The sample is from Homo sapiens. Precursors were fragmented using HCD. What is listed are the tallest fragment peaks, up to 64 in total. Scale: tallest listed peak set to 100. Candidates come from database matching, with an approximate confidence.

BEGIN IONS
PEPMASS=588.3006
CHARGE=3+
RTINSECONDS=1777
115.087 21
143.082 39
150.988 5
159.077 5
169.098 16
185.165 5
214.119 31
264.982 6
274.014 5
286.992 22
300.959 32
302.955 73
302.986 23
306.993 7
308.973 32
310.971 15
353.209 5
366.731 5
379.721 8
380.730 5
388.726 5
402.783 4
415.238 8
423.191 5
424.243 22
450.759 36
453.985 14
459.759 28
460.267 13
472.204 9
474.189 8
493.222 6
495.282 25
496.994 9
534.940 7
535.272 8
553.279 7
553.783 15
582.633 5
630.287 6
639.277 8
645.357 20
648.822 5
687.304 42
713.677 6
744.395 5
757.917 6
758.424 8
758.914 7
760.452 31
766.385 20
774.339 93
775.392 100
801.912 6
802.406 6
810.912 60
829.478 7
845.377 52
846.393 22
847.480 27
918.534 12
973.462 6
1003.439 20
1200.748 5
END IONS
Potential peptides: {"AAAPRPPVSAASGRPQDD": "99%"}
Modifications: none
Intensity explained: 67%
Bonds covered: 11 of 17
Protein match: WAS/WASL-interacting protein family member 2 (WIPF2, Q8TF74)
Organism: Homo sapiens
Fragment ions: 775.392 y15++ | 774.339 y7 | 810.912 y16++ | 845.377 y8 | 687.304 y6 | 143.082 b2 | 450.759 b10-H2O++ | 760.452 b8 | 214.119 b3 | 459.759 b10++ | 847.480 b9 | 495.282 b11++ | 424.243 b9++ | 115.087 a2 | 1003.439 y10 | 645.357 b14++ | 766.385 y15-H2O++ | 169.098 internal-AP | 918.534 b10 | 474.189 y4 | 415.238 b9-H2O++ | 758.424 b16++ isotope | 829.478 b9-H2O | 757.917 b16++ | 802.406 y16-NH3++ | 493.222 y10-H2O++ | 801.912 y16-H2O++ | 630.287 y5 | 648.822 y13++ | 582.633 precursor-NH3+++ | 423.191 y8++ | 159.077 internal-SA | 380.730 b8++